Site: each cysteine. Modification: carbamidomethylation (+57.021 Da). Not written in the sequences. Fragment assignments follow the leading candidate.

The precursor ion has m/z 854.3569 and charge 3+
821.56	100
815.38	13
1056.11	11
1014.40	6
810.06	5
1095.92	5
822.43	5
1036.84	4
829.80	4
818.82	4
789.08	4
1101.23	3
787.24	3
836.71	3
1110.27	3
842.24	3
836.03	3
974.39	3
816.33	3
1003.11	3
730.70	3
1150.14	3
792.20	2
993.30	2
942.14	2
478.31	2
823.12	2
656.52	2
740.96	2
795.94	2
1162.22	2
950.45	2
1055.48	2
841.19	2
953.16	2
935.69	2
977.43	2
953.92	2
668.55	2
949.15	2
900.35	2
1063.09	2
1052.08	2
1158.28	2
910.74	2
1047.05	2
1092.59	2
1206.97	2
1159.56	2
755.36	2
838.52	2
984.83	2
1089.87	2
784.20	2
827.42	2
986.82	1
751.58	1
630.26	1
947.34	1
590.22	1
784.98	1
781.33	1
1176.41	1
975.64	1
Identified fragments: y4 at 478.31 | y17^2+ at 950.45 | y19^2+ at 1014.40 | y20^2+ at 1095.92 | b11^2+ at 656.52 | b20-98^2+ at 1036.84
Proposed peptide: [Acetyl]-SLQYGAEET[Phospho]PLAGS[Phospho]YGAADSFPK
P(correct): 55%
Runners-up: [Acetyl]-SLQYGAEET[Phospho]PLAGSY[Phospho]GAADSFPK, 10%; [Acetyl]-S[Phospho]LQYGAEETPLAGS[Phospho]YGAADSFPK, 10%; [Acetyl]-SLQY[Phospho]GAEETPLAGS[Phospho]YGAADSFPK, 10%
Organism: Mus musculus

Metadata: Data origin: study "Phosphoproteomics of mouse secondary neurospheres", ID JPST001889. Species sampled: Mus musculus. Sample details: material: secondary neurospheres (neural stem cells). Proteins were proteolysed with trypsin. Source instrument: LTQ Orbitrap. Expect fragment mass errors of up to 0.5 m/z.